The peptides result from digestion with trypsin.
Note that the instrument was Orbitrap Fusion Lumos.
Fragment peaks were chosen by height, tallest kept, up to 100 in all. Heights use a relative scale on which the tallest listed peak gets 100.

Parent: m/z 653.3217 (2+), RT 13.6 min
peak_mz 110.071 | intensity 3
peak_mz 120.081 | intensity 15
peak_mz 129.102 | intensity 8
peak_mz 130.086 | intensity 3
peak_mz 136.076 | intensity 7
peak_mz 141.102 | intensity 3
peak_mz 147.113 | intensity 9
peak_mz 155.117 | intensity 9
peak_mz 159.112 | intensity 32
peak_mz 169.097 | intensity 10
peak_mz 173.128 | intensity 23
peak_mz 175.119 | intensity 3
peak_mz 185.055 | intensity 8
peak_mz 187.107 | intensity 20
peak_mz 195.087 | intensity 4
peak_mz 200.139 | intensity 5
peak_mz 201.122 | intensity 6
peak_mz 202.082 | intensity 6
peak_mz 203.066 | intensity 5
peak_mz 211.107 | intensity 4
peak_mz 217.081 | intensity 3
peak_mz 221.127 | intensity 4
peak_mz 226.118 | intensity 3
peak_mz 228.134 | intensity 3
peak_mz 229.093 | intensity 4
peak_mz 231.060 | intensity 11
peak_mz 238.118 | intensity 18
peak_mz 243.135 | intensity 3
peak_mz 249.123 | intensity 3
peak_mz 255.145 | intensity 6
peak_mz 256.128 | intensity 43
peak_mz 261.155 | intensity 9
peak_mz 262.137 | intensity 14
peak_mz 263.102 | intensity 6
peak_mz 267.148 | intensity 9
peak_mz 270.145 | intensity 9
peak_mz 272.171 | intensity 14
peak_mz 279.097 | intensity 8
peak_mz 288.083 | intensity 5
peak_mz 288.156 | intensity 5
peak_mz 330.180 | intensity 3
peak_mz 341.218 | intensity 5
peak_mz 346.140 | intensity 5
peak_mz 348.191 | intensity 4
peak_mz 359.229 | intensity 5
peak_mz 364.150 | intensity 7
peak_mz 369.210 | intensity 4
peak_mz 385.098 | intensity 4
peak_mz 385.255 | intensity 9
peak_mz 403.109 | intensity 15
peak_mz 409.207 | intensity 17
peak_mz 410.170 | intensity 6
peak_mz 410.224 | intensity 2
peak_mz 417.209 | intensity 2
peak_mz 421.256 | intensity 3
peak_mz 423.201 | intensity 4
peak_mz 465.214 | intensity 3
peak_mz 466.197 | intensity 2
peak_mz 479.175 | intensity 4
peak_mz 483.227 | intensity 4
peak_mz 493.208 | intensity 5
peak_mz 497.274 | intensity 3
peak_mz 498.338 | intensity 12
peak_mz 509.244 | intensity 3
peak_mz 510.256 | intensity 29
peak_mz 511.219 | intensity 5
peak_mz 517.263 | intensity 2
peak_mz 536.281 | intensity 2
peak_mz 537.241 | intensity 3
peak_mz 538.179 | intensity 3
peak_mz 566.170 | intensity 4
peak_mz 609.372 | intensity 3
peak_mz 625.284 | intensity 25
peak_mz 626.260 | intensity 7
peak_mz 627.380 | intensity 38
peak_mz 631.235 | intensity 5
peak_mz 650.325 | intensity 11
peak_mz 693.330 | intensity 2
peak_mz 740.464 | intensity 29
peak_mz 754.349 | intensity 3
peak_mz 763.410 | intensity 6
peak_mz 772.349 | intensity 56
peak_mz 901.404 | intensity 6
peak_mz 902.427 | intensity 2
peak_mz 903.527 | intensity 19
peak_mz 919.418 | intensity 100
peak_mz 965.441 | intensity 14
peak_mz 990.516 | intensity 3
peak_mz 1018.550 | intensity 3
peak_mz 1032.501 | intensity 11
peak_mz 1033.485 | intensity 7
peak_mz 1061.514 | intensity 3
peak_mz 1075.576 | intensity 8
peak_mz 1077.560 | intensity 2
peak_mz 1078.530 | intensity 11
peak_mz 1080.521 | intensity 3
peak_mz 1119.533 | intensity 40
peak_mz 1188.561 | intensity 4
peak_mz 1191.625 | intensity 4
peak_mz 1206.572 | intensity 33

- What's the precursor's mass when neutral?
  From (m/z − 1.00728) × 2 we get 1304.629 Da.

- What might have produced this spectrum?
  DDGDYIEIIPR
Probability: 0.99

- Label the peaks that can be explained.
  136.076 is imm. Y | 175.119 is y1 | 203.066 is a2 | 231.060 is b2 | 255.145 is y2-NH3 | 272.171 is y2 | 288.083 is b3 | 385.098 is b4-H2O | 385.255 is y3 | 403.109 is b4 | 498.338 is y4 | 538.179 is a5 | 566.170 is b5 | 609.372 is y5-H2O | 627.380 is y5 | 740.464 is y6 | 903.527 is y7 | 1018.550 is y8 | 1075.576 is y9

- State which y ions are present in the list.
  y1, y2, y3, y4, y5, y6, y7, y8 and y9.